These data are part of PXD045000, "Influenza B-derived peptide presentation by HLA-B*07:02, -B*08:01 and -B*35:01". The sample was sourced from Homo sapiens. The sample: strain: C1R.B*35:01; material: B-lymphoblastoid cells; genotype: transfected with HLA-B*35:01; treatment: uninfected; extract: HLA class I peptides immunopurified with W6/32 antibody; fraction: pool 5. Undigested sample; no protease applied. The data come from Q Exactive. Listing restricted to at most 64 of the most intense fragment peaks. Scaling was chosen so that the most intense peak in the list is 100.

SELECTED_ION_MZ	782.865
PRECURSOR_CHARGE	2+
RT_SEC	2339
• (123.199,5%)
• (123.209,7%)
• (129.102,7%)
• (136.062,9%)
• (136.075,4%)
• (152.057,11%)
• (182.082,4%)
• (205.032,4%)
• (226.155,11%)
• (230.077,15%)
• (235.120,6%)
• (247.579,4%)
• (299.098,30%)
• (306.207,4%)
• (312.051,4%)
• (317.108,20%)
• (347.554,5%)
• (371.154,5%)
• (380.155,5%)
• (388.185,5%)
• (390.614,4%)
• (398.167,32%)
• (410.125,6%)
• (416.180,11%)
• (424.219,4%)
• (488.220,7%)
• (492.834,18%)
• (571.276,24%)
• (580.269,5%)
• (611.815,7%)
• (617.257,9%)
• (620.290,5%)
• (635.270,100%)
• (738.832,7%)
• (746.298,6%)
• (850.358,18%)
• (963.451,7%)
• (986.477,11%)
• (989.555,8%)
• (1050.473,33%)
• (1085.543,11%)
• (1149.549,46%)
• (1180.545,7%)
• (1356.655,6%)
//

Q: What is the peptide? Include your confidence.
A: DNSVVSLSQPKM[+15.9949]DE
Assignment confidence: 99%

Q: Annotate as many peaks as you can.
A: {"635.270": "y5", "1149.549": "y10", "1050.473": "y9", "398.167": "b4-H2O", "299.098": "b3-H2O", "571.276": "y5-CH4SO", "317.108": "b3", "850.358": "y7", "230.077": "b2", "986.477": "y9-CH4SO", "226.155": "PK internal", "416.180": "b4", "1085.543": "y10-CH4SO", "617.257": "y5-H2O", "963.451": "y8", "488.220": "PKM[+15.9949]D internal", "746.298": "y6-NH3", "410.125": "y3", "388.185": "a4"}

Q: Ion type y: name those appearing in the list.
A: y3, y5, y7, y8, y9 and y10.